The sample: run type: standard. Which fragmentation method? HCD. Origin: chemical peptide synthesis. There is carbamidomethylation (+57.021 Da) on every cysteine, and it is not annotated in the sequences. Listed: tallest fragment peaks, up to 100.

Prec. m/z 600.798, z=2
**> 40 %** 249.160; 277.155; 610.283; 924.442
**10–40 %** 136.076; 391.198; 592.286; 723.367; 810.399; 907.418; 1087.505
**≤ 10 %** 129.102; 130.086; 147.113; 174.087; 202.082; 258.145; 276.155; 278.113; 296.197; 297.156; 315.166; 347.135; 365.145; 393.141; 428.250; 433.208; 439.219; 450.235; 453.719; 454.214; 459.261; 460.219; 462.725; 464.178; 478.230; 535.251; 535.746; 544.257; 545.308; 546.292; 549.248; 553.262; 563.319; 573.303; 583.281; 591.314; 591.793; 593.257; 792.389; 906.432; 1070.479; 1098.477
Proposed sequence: LYNSIGNYEK (99%)
Mods: none; Formula: C54H81N13O18; Calculated mass: 1199.5823 Da; Backbone bonds with an ion: 9 of 9; Measured neutral mass: 1199.581 Da; Residues whose order the peaks leave open: none
What each peak is: 129.102 is y1-H2O, 130.086 is y1-NH3, 136.076 is immonium Y, 147.113 is y1, 174.087 is internal NS-CO, 202.082 is internal NS, 249.160 is a2, 258.145 is y2-H2O, 276.155 is y2, 277.155 is b2, 278.113 is internal YN, 297.156 is internal NSI-H2O, 315.166 is internal NSI, 347.135 is internal YNS-H2O, 365.145 is internal YNS, 391.198 is b3, 439.219 is y3, 450.235 is a4, 453.719 is y8-H2O++, 454.214 is y8-NH3++, 460.219 is b4-H2O, 462.725 is y8++, 464.178 is internal GNYE, 478.230 is b4, 535.251 is y4-H2O, 535.746 is y9-NH3++, 544.257 is y9++, 553.262 is y4, 563.319 is a5, 573.303 is b5-H2O, 591.314 is b5, 591.793 is p-H2O++, 592.286 is p-NH3++, 593.257 is y5-NH3, 610.283 is y5, 723.367 is y6, 792.389 is y7-H2O, 810.399 is y7, 906.432 is y8-H2O, 924.442 is y8, 1070.479 is y9-NH3, 1087.505 is y9